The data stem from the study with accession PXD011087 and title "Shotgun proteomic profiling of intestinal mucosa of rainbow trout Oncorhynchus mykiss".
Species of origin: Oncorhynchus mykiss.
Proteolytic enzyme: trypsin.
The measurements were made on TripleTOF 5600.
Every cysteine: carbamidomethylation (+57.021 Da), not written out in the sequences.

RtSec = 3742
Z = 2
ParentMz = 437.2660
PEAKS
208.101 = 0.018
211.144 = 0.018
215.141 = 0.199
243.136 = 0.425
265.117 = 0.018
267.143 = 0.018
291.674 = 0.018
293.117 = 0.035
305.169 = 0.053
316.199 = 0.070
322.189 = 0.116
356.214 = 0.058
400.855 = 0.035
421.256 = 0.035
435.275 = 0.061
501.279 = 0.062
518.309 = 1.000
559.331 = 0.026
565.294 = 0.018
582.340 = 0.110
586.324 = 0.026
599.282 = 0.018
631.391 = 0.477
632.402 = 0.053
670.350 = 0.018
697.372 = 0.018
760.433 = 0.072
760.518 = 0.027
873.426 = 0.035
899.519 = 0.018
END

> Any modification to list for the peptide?
No reportable modification.

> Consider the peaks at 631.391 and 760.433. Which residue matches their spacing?
Between the peaks lies a gap of 129.042, matching glutamate (E), for which the residue mass is 129.043.

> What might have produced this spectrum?
LEIPVFR (prob. 0.90)

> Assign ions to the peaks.
322.189 y2 | 421.256 y3 | 518.309 y4 | 631.391 y5 | 316.199 y5^2 | 760.433 y6 | 243.136 b2 | 356.214 b3 | 501.279 y4-NH3 | 215.141 a2 | 211.144 int(IP)

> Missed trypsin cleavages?
No missed sites.

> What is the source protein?
Inosine/uridine-preferring nucleoside hydrolase domain-containing protein (GSONMT00042114001, A0A060XQF5), residues 127 to 133; the same sequence is also encoded elsewhere (other genes: 1).

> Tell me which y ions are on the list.
y2, y3, y4, y5 and y6.